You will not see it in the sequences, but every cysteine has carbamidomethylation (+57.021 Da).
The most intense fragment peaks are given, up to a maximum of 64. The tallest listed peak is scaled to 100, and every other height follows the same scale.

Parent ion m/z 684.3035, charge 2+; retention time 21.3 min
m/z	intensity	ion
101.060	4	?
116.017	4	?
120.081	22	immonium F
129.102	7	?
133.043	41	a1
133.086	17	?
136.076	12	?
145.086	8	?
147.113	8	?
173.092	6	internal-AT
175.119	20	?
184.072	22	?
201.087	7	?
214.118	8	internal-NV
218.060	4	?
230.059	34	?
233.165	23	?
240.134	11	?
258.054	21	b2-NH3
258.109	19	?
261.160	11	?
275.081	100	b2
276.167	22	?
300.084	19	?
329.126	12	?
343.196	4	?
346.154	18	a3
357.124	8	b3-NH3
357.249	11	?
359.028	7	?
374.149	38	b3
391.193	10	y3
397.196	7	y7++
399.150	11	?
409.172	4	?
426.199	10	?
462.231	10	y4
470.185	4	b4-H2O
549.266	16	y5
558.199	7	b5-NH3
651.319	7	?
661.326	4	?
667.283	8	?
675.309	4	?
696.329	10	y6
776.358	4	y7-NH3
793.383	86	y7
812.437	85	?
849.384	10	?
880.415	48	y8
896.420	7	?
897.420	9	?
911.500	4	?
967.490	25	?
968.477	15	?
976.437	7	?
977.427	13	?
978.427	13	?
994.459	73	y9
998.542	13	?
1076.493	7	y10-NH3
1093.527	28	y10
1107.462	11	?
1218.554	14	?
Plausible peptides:
#1 CNVNSPFSATRD (confident, 99%)
Modified residues: only the fixed ones | Chemical formula: C55H86N18O21S | Theoretical neutral mass: 1366.5936 Da | Precursor mass error: -0.8 ppm | Share of listed intensity explained: 51% | Bond coverage: 8 of 11 | Protein: Uncharacterized protein (MXAN_4094, Q1D501) | Protein's organism: Myxococcus xanthus | Precursor neutral mass: 1366.592 Da | Residues whose order the peaks leave open: C1-N2, T10-D12
Likely interfering peptide: AEGLSVPAAQAQAR, 2+, precursor 684.87. Ions: 175.119 y1 | 201.087 b2 | 258.109 b3 | 812.437 y8 | 911.500 y9 | 998.542 y10

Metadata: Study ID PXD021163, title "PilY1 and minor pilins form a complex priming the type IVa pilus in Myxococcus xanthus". Species sampled: Myxococcus xanthus DK 1622. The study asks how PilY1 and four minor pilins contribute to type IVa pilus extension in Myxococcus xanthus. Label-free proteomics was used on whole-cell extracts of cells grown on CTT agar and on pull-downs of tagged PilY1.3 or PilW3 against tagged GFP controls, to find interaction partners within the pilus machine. Experimental condition: strain: DK1622 derivative. Protease for the digest: trypsin. Spectra were acquired on Q Exactive.